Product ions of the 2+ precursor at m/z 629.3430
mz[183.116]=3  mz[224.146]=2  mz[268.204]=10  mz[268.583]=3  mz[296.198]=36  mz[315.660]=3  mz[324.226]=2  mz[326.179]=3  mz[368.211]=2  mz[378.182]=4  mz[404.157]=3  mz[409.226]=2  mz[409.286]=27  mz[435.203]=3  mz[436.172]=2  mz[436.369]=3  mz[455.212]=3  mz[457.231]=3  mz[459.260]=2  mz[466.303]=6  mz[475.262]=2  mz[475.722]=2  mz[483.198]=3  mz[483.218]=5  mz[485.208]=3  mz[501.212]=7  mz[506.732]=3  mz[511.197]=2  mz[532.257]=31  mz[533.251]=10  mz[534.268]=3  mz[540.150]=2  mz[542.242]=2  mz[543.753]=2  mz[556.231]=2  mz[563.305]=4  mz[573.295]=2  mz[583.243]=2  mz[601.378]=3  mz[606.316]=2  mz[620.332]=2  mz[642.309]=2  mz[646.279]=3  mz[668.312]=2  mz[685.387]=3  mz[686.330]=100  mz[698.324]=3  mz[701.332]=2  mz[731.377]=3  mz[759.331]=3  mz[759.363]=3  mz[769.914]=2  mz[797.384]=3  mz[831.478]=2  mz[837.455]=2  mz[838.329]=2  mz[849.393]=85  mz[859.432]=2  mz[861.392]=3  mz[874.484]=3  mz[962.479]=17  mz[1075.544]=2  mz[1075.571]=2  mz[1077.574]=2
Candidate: [+26.0157]-GVLLYGPPGC[+71.0371]GK
Confidence in the match: 90%
Could also be: n/a
Monoisotopic mass: 1256.6587 Da
Matched intensity: 68%
Source protein: Outer mitochondrial transmembrane helix translocase (ATAD1, Q8NBU5)
Stretches of unproven order: G1-V2, G6-P7, C10-K12
Annotation:
686.330 → y7
849.393 → y8
296.198 → b3
532.257 → y5
409.286 → b4
962.479 → y9
268.204 → a3
378.182 → y3
183.116 → b2
435.203 → y4
620.332 → precursor-H2O²⁺
1075.571 → y10

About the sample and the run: Organism(s): Homo sapiens. Enzyme used for proteolysis: trypsin. The experiment used timsTOF Pro as its mass spectrometer.